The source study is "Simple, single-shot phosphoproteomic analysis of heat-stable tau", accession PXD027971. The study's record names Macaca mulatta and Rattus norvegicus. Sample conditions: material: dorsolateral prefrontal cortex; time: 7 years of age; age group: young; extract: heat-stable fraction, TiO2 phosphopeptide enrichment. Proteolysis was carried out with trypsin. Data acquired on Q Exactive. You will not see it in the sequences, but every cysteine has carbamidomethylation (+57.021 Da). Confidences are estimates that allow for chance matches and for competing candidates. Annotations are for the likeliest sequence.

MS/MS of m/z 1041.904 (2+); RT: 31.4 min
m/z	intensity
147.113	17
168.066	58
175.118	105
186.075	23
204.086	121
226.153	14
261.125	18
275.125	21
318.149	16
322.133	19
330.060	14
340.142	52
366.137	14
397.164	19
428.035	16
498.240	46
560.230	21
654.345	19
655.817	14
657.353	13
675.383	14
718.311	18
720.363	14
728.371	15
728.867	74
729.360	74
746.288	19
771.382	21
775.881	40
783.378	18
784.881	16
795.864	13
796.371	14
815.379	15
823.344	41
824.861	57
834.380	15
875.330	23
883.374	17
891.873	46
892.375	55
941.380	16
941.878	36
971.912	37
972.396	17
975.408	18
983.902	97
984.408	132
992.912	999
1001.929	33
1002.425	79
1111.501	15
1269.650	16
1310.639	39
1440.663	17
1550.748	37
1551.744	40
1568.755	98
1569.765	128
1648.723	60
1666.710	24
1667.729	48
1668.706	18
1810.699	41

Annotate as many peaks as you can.
mz,ion
175.118,y1
322.133,b3-H2O
340.142,b3
397.164,b4
498.240,y4
560.230,b5
654.345,y5
746.288,b7
783.378,y6
823.344,y14-H3PO4 2+
875.330,b8
891.873,y15-H3PO4 2+
892.375,y15-H3PO4 2+ isotope
992.912,parent-H3PO4 2+
1810.699,b16-H3PO4

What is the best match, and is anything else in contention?
MAHGYGEES[+79.9663]EEERGHER (firm, 99%)

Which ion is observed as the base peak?
Identity of m/z 992.912: parent-H3PO4 2+ - the whole peptide after loss of phosphoric acid.